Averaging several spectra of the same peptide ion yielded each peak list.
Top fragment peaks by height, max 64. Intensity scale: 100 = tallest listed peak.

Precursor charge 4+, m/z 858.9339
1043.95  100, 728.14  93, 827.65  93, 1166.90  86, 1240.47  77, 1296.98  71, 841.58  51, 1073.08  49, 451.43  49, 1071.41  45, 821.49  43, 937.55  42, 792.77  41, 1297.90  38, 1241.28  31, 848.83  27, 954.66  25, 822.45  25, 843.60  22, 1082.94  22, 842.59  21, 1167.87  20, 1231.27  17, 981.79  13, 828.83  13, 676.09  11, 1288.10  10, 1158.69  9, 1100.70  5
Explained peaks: 451.43 is y1 +K(+304.21); 841.58 is y4 +C(+57.02)TE; 954.66 is y5 +I; 1082.94 is y17++; 728.14 is b12++; 848.83 is b15++ +GAN; 1166.90 is b21++; 1240.47 is b22++ +F; 1296.98 is b23++ +I; 1231.27 is b22-H2O++; 1288.10 is b23-H2O++ or b23-NH3++; 842.59 is y4 isotope
Sequences that fit:
1. (+304.21)-HTGPGILSMANAGANTN(+0.98)GSQFFIC(+57.02)TEK(+304.21): moderate
2. (+304.21)-HTGPGILSMANAGANTNGSQ(+0.98)FFIC(+57.02)TEK(+304.21): very low
3. (+304.21)-HTGPGILSMAN(+0.98)AGANTNGSQFFIC(+57.02)TEK(+304.21): very low
Positional isomers that this scan does not fully resolve.

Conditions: Sample species: Arabidopsis thaliana. Method used for fragmentation: CID. The fragment scans are low resolution (about ±0.5 m/z).